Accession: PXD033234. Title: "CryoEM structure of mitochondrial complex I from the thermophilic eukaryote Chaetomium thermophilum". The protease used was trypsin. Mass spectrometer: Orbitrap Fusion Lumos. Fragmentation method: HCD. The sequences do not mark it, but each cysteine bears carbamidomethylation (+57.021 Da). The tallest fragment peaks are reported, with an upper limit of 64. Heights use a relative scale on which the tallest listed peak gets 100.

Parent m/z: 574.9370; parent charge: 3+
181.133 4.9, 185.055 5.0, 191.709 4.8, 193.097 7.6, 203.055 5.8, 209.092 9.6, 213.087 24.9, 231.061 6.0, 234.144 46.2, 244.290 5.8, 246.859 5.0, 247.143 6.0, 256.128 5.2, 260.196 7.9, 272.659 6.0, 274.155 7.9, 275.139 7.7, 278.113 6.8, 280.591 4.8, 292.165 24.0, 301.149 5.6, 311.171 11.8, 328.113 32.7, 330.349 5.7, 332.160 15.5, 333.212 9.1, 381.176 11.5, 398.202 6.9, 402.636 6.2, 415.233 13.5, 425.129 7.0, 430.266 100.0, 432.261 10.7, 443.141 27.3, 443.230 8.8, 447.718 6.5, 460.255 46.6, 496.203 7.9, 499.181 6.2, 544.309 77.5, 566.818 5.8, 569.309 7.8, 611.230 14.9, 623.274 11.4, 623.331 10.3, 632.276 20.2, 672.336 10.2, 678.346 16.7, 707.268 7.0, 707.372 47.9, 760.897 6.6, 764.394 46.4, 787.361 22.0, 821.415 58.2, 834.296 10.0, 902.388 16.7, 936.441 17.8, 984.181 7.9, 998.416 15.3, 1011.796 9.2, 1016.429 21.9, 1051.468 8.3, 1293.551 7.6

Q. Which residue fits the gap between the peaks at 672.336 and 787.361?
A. The separation is 115.025, consistent with aspartate (D) at residue mass 115.027.

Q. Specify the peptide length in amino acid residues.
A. Residues: 16.

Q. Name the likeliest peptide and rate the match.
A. KYPAPDDDGGYNPVSK 99%

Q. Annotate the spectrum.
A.
213.09,internal PD
231.06,internal DD
234.14,y2
272.66,y5^2+
274.16,b2-H2O
275.14,b2-NH3
278.11,internal YN
292.17,b2
311.17,internal NPV
328.11,internal PDD
332.16,internal YPA
333.21,y3
381.18,internal PAPD
398.20,internal NPVS
430.27,y4
432.26,a4
443.14,internal PDDD
443.23,b4-NH3
460.26,b4
496.20,internal PAPDD
544.31,y5
611.23,internal PAPDDD
623.27,y12-H2O^2+
632.28,y12^2+
672.34,b6
707.37,y6
764.39,y7
787.36,b7
821.42,y8
902.39,b8
936.44,y9
998.42,b10-H2O
1016.43,b10
1051.47,y10

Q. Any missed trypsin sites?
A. 1, C-terminal to K1.